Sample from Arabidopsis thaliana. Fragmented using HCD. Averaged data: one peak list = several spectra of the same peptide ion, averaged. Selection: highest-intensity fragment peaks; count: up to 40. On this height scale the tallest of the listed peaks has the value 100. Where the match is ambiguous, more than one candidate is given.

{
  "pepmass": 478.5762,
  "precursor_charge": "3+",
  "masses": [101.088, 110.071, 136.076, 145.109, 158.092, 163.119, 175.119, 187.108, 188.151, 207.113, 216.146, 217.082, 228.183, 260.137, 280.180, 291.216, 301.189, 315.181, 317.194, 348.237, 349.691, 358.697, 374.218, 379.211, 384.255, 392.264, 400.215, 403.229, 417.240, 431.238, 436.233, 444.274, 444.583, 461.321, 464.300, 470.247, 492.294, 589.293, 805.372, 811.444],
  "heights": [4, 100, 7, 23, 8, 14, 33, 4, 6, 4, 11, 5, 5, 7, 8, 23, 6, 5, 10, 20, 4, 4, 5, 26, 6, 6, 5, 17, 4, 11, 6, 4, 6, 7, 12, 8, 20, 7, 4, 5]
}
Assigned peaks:
- y1 +R, 175.119
- y3 +VE, 403.229
- y5 +AD, 589.293
- y7 +SE, 805.372
- b1 +(+144.10)-A, 216.146
- b2 +Y, 379.211
- b3 +L, 492.294
- b4++ +H, 315.181
- b5++ +S, 358.697
- y1-NH3, 158.092
- b5-H2O++, 349.691
- a1, 188.151
- a3, 464.300
- internal-SE, 217.082
- immonium H, 110.071
- immonium Y, 136.076
- intact tag, 145.109
Peptide call: (+144.10)-AYLHSEADVER
Probability: 0.99
Calculated monoisotopic mass: 1432.7068 Da
Share of listed intensity explained: 62%
Bond coverage: 8 of 10
Protein's organism: Arabidopsis thaliana
Residues the ladder does not order: A7-D8, V9-E10